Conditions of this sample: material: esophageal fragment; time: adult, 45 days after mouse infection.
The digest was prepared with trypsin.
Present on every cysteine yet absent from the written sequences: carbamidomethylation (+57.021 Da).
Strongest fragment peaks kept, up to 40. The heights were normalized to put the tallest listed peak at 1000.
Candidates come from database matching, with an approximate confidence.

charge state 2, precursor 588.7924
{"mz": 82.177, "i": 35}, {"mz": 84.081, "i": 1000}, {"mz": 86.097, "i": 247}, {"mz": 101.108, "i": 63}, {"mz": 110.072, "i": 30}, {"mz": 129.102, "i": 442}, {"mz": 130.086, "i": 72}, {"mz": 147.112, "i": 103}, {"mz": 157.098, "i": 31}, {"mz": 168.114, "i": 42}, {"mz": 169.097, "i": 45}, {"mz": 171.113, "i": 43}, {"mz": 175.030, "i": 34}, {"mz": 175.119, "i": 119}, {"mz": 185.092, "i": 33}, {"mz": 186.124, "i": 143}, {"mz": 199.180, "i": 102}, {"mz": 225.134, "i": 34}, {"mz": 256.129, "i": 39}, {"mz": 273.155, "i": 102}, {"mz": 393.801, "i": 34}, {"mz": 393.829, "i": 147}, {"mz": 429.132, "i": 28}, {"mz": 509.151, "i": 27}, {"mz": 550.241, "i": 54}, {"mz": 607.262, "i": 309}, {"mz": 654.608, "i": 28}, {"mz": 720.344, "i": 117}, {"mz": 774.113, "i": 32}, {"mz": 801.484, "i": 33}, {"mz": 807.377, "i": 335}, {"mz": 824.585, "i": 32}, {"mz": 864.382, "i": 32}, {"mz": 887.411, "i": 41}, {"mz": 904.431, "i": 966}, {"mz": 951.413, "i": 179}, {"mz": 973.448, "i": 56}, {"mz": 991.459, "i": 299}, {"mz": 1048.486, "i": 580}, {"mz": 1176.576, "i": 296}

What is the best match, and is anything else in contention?
KGSPSLGTNCR
Estimated confidence: confident

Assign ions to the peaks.
| m/z | ion |
|---|---|
| 84.081 | Imm-K-17 |
| 904.431 | y8 |
| 1048.486 | y10 |
| 807.377 | y7 |
| 607.262 | y5 |
| 991.459 | y9 |
| 1176.576 | precursor |
| 86.097 | Imm-L/I |
| 186.124 | b2 |
| 175.119 | y1 |
| 720.344 | y6 |
| 273.155 | b3 |
| 101.108 | a1 |
| 973.448 | y9-18 |
| 550.241 | y4 |
| 169.097 | b2-17 |
| 171.113 | internal LG |
| 168.114 | b2-18 |
| 887.411 | y8-17 |
| 256.129 | b3-17 |
| 185.092 | internal SP |
| 157.098 | internal SP-28 |

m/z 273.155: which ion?
m/z 273.155: b3, the first 3 residues (KGS), charge 1+.

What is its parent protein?
Cysteine and histidine-rich domain (Chord)-containing, zinc binding protein, putative (G4LYA2), residues 145 to 155.

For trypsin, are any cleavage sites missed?
1 (after K1).